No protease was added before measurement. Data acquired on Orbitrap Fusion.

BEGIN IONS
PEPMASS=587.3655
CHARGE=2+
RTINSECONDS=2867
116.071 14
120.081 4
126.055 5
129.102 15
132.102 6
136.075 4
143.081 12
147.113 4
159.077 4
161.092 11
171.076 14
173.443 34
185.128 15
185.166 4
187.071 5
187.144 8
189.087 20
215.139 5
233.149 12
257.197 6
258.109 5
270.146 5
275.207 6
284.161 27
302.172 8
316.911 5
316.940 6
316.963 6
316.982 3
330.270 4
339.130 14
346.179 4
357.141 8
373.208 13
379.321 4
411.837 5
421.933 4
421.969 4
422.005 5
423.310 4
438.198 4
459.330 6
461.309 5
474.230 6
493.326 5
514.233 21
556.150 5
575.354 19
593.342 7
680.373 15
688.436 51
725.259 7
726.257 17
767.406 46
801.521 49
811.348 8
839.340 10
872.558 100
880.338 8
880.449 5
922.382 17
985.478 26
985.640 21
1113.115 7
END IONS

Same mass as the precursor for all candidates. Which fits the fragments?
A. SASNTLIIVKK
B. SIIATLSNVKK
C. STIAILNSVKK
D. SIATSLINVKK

(C)

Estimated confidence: confident
Fragment ions:
y8+ 872.558
y6+ 688.436
y7+ 801.521
b3-H2O+ 284.161
y9+ 985.640
b2+ 189.087
y5+ 575.354
y1-H2O+ 129.102
int(IA) 185.128
b2-H2O+ 171.076
b4+ 373.208
a2+ 161.092
b3+ 302.172
int(TI-CO) 187.144
y2+ 275.207
y2-H2O+ 257.197
y9++ 493.326
int(TI) 215.139
y4+ 461.309
y1+ 147.113